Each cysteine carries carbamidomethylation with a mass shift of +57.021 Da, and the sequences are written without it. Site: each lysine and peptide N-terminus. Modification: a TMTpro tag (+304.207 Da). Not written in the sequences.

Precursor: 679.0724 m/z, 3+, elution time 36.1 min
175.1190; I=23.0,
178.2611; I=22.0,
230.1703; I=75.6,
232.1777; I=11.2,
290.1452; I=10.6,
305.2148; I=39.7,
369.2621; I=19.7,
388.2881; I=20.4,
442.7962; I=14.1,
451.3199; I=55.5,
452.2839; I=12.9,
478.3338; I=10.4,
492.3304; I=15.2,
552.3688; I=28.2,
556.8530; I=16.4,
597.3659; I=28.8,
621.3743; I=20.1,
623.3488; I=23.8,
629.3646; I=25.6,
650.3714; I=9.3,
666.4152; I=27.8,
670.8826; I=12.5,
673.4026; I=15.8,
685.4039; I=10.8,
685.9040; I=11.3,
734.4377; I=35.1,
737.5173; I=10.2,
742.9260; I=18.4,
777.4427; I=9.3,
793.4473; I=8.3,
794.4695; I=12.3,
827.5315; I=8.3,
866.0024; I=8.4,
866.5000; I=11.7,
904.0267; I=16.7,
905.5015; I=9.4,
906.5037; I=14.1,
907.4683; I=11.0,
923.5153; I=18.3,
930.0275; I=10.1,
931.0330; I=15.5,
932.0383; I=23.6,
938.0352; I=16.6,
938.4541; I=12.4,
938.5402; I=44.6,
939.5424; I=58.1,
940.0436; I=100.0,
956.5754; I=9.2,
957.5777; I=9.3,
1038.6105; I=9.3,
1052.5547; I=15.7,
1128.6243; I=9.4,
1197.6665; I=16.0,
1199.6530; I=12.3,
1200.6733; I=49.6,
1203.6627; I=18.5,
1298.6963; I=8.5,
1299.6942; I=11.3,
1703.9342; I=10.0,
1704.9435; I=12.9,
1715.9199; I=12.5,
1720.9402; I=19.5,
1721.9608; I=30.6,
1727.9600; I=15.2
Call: KFVEEQNTK (0.99)
Formula: C73[13C]21H154N16[15N]6O26 | Calculated mass: 2034.1931 Da | Share of listed intensity explained: 28% | Bond coverage: 8 of 8 | Source protein: Synapse-associated protein 1 (Syap1, Q9D5V6) | Measured neutral mass: 2034.195 Da | Order not shown by the fragments: none
Ion assignments:
  305.2148 tag ion
  369.2621 b1^2
  442.7962 b2^2
  451.3199 y1
  492.3304 b3^2
  552.3688 y2
  556.8530 b4^2
  621.3743 b5^2
  666.4152 y3
  673.4026 p-NH3^3
  685.4039 b6^2
  685.9040 b6^2 iso1
  737.5173 b1
  777.4427 y4-NH3
  794.4695 y4
  905.5015 y5-H2O
  923.5153 y5
  1052.5547 y6
  1298.6963 y8
  1299.6942 y8 iso1

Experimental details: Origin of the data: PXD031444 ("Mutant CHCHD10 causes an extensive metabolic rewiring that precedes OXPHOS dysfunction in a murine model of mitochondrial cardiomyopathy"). The sample originates from Mus musculus. Heart tissue was minced, homogenized and lysed in 9 M urea, 50 mM Tris pH 8 with phosphatase and protease inhibitors. LC-MS/MS was run on an Orbitrap Fusion Lumos. Conditions of this sample: material: heart. Digested with trypsin. The mass spectrometer used was Orbitrap Fusion Lumos, with HCD as the fragmentation method.